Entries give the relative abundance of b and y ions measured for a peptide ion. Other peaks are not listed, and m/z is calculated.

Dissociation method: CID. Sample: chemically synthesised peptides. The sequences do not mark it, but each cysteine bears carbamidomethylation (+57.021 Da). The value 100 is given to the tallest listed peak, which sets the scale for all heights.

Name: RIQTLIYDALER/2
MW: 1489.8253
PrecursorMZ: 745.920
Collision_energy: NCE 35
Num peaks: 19
304.162 1 y2
398.251 1 b3
417.246 2 y3
488.283 97 y4
499.299 2 b4
603.310 3 y5
612.383 5 b5
725.467 14 b6
766.373 4 y6
879.457 5 y7
888.530 5 b7
992.541 4 y8
1003.557 100 b8
1074.594 11 b9
1093.589 4 y9
1187.678 8 b10
1221.647 5 y10
1316.721 20 b11
1334.731 9 y11

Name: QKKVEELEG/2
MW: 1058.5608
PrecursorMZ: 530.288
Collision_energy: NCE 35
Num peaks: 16
205.082 4 y2
242.666 4 b4 2+
257.161 1 b2
318.166 4 y3
371.708 5 b6 2+
385.256 2 b3
428.250 11 b7 2+
447.209 2 y4
466.258 100 y8 2+
484.324 20 b4
492.772 49 b8 2+
613.367 15 b5
675.320 2 y6
742.409 11 b6
803.415 4 y7
855.493 22 b7

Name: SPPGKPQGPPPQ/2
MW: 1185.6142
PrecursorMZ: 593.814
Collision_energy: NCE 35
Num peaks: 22
185.092 9 b2
244.129 5 y2
282.145 2 b3
339.166 3 b4
341.182 14 y3
438.235 10 y4
467.261 14 b5
472.253 4 b10 2+
495.256 10 y5
501.772 100 y10 2+
520.780 9 b11 2+
550.298 39 y11 2+
564.314 2 b6
692.373 10 b7
720.367 27 y7
749.394 9 b8
846.447 7 b9
848.462 3 y8
905.484 12 y9
943.500 6 b10
1002.537 81 y10
1040.552 6 b11

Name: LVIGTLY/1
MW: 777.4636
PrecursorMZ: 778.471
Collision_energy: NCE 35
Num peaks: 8
295.165 4 y2
326.244 7 b3
396.213 1 y3
453.234 6 y4
484.313 33 b5
566.318 38 y5
597.397 100 b6
665.387 7 y6

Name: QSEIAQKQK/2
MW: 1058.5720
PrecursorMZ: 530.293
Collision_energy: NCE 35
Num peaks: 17
216.098 18 b2
275.171 22 y2
345.140 20 b3
358.227 22 y6 2+
393.211 5 b7 2+
403.266 35 y3
422.748 25 y7 2+
457.241 27 b8 2+
458.225 38 b4
466.264 35 y8 2+
602.362 100 y5
657.320 22 b6
715.446 43 y6
785.415 15 b7
844.489 32 y7
913.474 20 b8
931.521 12 y8